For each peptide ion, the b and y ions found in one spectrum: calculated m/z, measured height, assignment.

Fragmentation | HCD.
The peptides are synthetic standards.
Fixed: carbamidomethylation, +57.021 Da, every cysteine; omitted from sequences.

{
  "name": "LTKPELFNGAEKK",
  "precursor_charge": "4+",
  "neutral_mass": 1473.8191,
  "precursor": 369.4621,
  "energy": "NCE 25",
  "mz": [566.8035, 454.5856, 532.3090, 646.3519, 569.3293, 275.2078, 793.4203, 906.5043, 147.1128, 378.2047, 397.2138, 404.2504, 420.9031, 475.2875, 266.6581, 323.6796, 215.1390, 453.7558, 1035.5470, 138.1075, 518.2771, 630.8510, 682.4134, 500.7767],
  "intensity": [999, 190, 170, 160, 90, 80, 80, 80, 70, 60, 60, 60, 60, 50, 40, 40, 30, 30, 30, 20, 20, 20, 20, 10],
  "ann": ["y10++", "y12+++", "y5", "y6", "b5", "y2", "y7", "y8", "y1", "y10+++", "y7++", "y3", "y11+++", "y4", "y5++", "y6++", "b2", "y8++", "y9", "y2++", "y9++", "y11++", "b6", "b9++"]
}

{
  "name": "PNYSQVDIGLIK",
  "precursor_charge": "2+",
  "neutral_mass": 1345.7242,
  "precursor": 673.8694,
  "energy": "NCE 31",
  "mz": [212.1030, 972.5724, 1135.6357, 147.1128, 543.3865, 375.1663, 757.4818, 430.3024, 658.4134, 1249.6787, 260.1969, 885.5404, 804.3522, 462.1983, 974.4578, 590.2569, 689.3253, 1087.5419, 373.2809, 568.3215, 917.4363, 443.2738],
  "intensity": [999, 450, 440, 410, 320, 290, 240, 230, 230, 230, 210, 190, 120, 90, 80, 70, 70, 70, 60, 30, 30, 20],
  "ann": ["b2", "y9", "y10", "y1", "y5", "b3", "y7", "y4", "y6", "y11", "y2", "y8", "b7", "b4", "b9", "b5", "b6", "b10", "y3", "y10++", "b8", "y8++"]
}

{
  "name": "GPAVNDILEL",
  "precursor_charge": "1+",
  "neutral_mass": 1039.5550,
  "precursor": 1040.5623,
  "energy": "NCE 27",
  "mz": [667.3409, 909.4677, 554.2569, 780.4250, 325.1870, 439.2299, 226.1186, 716.3825, 374.2286, 815.4509, 155.0815, 261.1445],
  "intensity": [999, 649, 619, 589, 350, 280, 210, 90, 70, 50, 40, 30],
  "ann": ["b7", "b9", "b6", "b8", "b4", "b5", "b3", "y6", "y3", "y7", "b2", "y2"]
}

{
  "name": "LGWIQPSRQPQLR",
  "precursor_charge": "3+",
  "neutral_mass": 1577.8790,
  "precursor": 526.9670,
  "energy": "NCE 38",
  "mz": [733.4048, 611.8544, 491.2831, 555.3123, 704.8940, 175.1190, 357.1921, 513.3143, 171.1128, 641.3729, 442.7567, 470.2762, 981.5588, 288.2030, 399.2407, 1291.6906],
  "intensity": [999, 709, 539, 440, 330, 210, 150, 120, 60, 60, 20, 20, 20, 10, 10, 10],
  "ann": ["y12++", "y10++", "y8++", "y9++", "y11++", "y1", "b3", "y4", "b2", "y5", "y7++", "b4", "y8", "y2", "y6++", "b11"]
}

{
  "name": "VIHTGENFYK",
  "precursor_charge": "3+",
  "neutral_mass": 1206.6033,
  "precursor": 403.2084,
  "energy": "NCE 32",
  "mz": [310.1761, 147.1128, 498.2327, 858.3992, 350.2187, 457.2445, 571.2875, 757.3515, 637.3304, 508.2878, 751.3734, 451.2664, 554.7747, 229.1259, 319.1689, 700.3301, 213.1598, 175.6130, 254.6475, 376.1903, 995.4581, 226.1368, 286.1474],
  "intensity": [999, 859, 490, 440, 410, 350, 230, 180, 150, 120, 110, 80, 70, 60, 40, 40, 30, 20, 20, 20, 20, 10, 10],
  "ann": ["y2", "y1", "y8++", "y7", "b3", "y3", "y4", "y6", "b6", "b5", "b7", "b4", "y9++", "y3++", "b6++", "y5", "b2", "b3++", "b5++", "b7++", "y8", "b4++", "y4++"]
}

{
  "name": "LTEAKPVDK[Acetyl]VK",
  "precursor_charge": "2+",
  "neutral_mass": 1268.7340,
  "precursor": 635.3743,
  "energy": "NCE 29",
  "mz": [727.4349, 578.8323, 147.1128, 926.5670, 855.5298, 215.1390, 415.2187, 344.1816, 528.3084, 416.2867, 428.2686, 531.3137, 1055.6095, 246.1812, 1123.6357],
  "intensity": [999, 390, 240, 200, 170, 150, 150, 140, 140, 70, 50, 50, 50, 40, 40],
  "ann": ["y6", "y10++", "y1", "y8", "y7", "b2", "b4", "b3", "y9++", "y3", "y7++", "y4", "y9", "y2", "b10"]
}